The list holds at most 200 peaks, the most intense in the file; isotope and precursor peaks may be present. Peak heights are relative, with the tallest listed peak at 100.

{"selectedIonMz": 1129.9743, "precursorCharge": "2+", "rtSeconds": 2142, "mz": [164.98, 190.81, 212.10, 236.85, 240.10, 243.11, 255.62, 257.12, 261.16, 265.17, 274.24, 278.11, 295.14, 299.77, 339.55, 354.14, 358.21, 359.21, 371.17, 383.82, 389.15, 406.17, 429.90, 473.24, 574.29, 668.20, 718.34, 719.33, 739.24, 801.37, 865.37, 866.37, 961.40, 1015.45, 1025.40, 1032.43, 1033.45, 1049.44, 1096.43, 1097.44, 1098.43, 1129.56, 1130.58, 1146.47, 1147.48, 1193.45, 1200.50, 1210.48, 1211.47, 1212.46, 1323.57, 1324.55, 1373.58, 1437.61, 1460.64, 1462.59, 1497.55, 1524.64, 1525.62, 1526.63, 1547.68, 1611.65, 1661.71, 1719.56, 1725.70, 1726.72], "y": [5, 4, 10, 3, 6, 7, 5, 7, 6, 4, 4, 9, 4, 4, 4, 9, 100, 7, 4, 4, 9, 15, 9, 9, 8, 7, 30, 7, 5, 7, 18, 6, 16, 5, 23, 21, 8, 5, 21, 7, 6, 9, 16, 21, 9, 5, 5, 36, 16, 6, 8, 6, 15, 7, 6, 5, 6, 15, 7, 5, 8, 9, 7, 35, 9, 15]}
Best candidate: YNQQNSSNLNAC[+57.0215]M[+15.9949]GSTDPNK (near certain, 99%)
Molecular formula: C88H139N29O37S2 | Order not fixed by the main ion series: Y1-N2, N5-S6, G14-S15, N19-K20
Explained peaks: 261.16 y2 +NK; 358.21 y3 +P; 473.24 y4 +D; 574.29 y5 +T; 718.34 y7 +GS; 865.37 y8 +M[+15.9949]; 1025.40 y9 +C[+57.0215]; 1096.43 y10 +A; 1210.48 y11 +N; 1323.57 y12 +L; 1437.61 y13 +N; 1524.64 y14 +S; 1725.70 y16 +NS; 278.11 b2 +YN; 406.17 b3 +Q; 801.37 y8-64; 961.40 y9-64; 1193.45 y11-17; 1460.64 y14-64; 1547.68 y15-64; 1661.71 y16-64; 389.15 b3-17; 1032.43 b9-17; 1146.47 b10-17; 212.10 PN internal; 243.11 NQ internal; 257.12 QQ internal; 371.17 NQQ internal; 359.21 y3 iso1; 866.37 y8 iso1; 1033.45 b9-17 iso1; 1097.44 y10 iso1; 1098.43 y10 iso2; 1147.48 b10-17 iso1

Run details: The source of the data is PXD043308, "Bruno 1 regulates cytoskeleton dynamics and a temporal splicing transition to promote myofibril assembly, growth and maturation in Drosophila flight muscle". The sample is from Drosophila melanogaster. Digestion was done with trypsin. Instrument: Q Exactive HF, HCD.